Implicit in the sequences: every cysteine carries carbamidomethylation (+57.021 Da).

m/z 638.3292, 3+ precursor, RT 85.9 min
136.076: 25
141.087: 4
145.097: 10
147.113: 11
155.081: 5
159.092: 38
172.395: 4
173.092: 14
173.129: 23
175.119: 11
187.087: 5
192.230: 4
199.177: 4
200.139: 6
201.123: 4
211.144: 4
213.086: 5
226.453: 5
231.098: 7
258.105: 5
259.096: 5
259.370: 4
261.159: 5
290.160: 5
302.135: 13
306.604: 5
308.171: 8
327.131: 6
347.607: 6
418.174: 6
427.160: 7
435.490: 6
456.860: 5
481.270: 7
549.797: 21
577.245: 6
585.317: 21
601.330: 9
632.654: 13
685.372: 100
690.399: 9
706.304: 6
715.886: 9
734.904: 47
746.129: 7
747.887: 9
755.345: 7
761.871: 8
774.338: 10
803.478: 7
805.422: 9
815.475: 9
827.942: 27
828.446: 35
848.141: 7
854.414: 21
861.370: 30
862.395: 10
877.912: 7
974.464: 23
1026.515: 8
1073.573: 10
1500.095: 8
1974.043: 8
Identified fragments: y1 +R 175.12, y7 805.42, y8++ +R 481.27, y9++ +H 549.80, y10++ +A 585.32, y12++ +SL 685.37, y13++ +V 734.90, y14++ +W 827.94, b2 +EE 259.10, b3-H2O 427.16, a2 231.10, precursor-NH3+++ 632.65, internal SL-CO 173.13, internal SL 201.12, internal FL 261.16, imm. W 159.09, y14++ isotope 828.45
Proposed peptide: EEWVSLAHRPFLDASR - 0.99
Mods: none | Monoisotopic mass: 1911.9591 Da | Precursor mass error: +3.5 ppm | Backbone bonds with an ion: 8 of 15 | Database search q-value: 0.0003 | Protein: Alpha-1,2-mannosyltransferase ALG9 (Alg9, Q8VDI9) | Stretches of unproven order: S5-L6, P10-S15

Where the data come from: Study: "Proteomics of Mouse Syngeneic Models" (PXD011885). The sample originates from Mus musculus. The sample: strain: EMT6; tumor type: breast cancer; extract: membrane-enriched fraction. The proteins were cleaved with trypsin. The instrument in this experiment was Q Exactive; ions were fragmented by HCD.